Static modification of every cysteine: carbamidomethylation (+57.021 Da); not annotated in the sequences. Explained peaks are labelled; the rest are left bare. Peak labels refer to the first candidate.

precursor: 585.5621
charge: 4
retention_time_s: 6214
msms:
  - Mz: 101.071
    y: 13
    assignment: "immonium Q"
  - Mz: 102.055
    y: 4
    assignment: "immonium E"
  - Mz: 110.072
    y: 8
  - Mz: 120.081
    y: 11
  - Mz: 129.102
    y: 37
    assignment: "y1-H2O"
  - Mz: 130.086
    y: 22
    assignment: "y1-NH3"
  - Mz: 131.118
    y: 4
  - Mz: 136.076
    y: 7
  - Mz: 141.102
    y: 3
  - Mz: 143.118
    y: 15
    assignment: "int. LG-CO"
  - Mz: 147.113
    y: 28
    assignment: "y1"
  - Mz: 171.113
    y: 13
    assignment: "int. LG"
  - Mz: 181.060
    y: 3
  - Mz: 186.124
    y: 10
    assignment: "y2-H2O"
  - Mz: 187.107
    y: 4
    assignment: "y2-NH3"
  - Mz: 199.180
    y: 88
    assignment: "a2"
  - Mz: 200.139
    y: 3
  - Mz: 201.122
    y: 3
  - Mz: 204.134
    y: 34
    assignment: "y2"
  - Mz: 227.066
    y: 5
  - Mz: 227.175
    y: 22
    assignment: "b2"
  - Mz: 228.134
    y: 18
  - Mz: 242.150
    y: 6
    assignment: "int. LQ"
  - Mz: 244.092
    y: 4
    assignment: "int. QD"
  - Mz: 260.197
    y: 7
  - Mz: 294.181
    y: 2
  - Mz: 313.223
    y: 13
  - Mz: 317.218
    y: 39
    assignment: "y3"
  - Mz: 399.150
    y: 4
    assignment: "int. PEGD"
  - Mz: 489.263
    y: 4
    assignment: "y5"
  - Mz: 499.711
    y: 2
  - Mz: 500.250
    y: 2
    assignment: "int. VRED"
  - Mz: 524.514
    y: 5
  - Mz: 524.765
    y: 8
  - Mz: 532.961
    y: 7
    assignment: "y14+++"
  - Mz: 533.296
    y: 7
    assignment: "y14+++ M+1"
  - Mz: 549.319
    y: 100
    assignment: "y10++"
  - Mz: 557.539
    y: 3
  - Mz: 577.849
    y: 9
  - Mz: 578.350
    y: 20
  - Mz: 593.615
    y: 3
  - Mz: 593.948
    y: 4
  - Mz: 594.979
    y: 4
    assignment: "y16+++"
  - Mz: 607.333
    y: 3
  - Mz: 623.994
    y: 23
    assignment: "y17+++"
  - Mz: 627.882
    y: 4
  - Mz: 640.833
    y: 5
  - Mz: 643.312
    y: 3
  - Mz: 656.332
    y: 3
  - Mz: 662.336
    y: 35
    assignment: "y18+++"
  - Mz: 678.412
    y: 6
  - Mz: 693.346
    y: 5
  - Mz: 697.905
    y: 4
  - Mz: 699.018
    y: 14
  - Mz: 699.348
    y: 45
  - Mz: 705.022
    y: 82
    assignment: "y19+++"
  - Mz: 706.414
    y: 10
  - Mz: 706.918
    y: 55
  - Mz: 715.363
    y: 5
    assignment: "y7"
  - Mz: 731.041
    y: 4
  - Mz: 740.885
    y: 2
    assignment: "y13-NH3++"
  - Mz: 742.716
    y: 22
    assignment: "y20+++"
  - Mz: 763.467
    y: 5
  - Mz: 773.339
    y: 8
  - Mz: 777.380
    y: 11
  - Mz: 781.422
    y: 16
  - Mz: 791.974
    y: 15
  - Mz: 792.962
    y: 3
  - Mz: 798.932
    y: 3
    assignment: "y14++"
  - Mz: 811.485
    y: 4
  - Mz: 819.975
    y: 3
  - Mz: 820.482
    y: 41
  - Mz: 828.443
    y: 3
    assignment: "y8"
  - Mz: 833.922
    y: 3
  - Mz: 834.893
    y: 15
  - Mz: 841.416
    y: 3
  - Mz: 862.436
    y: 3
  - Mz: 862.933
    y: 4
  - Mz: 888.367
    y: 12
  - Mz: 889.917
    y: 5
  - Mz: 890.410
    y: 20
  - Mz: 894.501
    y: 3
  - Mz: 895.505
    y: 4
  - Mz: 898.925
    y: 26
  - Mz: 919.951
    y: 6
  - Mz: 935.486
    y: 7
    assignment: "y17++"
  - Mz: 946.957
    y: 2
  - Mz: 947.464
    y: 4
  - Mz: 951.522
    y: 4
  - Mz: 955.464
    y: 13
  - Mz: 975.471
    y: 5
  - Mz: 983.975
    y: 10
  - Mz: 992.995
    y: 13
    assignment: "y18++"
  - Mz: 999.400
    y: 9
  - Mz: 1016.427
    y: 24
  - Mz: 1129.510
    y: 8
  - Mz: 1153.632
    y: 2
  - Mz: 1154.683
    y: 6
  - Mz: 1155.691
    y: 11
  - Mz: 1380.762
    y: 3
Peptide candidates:
  LLQDSGEVREDLRLPEGDLGK | almost certain
Modifications: none; Elemental formula: C99H167N29O36; Precursor error: +2.8 ppm; Species: Homo sapiens; Precursor neutral mass: 2338.219 Da

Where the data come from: The sample was prepared from Homo sapiens. Recorded for this sample: method: Q Exactive, LC-MS/MS. Fragmentation mode: HCD.